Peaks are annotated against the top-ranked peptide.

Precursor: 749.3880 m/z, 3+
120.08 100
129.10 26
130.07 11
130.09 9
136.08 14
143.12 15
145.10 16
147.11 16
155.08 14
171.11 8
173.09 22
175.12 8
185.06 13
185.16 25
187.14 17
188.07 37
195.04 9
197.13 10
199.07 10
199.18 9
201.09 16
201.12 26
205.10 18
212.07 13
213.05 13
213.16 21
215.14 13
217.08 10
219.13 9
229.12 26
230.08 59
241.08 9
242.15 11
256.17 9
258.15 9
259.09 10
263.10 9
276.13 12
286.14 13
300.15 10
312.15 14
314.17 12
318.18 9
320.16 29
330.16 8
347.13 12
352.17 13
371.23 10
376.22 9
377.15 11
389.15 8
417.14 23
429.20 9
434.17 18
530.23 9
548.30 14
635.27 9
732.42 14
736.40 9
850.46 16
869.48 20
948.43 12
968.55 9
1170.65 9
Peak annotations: y1 147.11 | y3 376.22 | y5 548.30 | y7 732.42 | y8 869.48 | y9 968.55 | y11 1170.65 | y14^2 736.40 | y16^2 850.46 | b2 230.08 | b3 377.15 | b4 434.17 | y1-H2O 129.10 | y1-NH3 130.09 | y2-NH3 258.15 | b2-H2O 212.07 | b2-NH3 213.05 | b4-NH3 417.14 | int(VEG) 286.14 | int(EGL) 300.15 | int(FGI) 318.18 | immonium F 120.08
Peptide call: DNFGIVEGLMTTVHAITATQK
Match probability: 99%
Calculated mass: 2245.1413 Da
Error: +0.4 ppm
Bonds covered: 12 of 20
Measured neutral mass: 2245.142 Da
Order not shown by the fragments: D1-N2, V6-E7, G8-M10, A15-I16, T17-A18, T19-Q20

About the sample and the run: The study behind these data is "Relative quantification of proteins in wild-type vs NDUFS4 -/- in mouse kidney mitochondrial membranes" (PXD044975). Taxon: Mus musculus. Experimental condition: material: kidney mitochondrial membranes; genotype: wild type; health: healthy; time: age 4-5 weeks. The digesting enzyme was trypsin. Instrument used: Q Exactive HF. Fragmentation used: HCD.